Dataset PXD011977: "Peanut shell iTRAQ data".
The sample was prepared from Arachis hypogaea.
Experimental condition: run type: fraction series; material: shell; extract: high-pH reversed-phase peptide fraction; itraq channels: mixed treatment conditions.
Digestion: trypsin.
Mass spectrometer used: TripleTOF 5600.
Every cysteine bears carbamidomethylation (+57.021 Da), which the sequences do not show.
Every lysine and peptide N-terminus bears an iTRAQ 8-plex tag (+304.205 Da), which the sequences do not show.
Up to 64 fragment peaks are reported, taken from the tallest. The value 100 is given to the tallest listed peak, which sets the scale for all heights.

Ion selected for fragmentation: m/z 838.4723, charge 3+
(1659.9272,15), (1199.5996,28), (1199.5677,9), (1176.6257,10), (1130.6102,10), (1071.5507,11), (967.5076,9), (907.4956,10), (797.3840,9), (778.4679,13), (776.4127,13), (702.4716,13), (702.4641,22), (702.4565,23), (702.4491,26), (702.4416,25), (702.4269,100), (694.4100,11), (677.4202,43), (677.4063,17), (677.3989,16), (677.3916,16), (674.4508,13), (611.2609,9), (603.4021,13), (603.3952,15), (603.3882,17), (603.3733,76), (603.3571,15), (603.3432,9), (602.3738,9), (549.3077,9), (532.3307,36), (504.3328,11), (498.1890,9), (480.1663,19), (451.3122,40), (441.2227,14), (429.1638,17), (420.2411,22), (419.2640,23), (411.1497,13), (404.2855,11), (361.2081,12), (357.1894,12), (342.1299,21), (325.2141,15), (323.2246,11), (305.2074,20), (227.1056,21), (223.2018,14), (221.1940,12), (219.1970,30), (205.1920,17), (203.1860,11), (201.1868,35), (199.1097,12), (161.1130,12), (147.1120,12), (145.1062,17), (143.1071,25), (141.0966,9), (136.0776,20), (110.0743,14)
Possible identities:
1) NLAVPEDSSLLYETPEK, 99%
Precursor error: +17.0 ppm; Explained intensity: 29%; Bond coverage: 8 of 16; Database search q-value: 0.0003; Measured neutral mass: 2512.395 Da; Residues whose order the peaks leave open: N1-L2, P5-S8, S9-Y12, P15-E16
Fragment assignments: 136.0776 imm. Y, 342.1299 int. PED, 451.3122 y1, 504.3328 a2, 532.3307 b2, 603.3733 b3, 674.4508 a4, 677.4202 y3, 702.4416 b4, 778.4679 y4, 907.4956 y5, 1130.6102 b8, 1199.5996 b9-H2O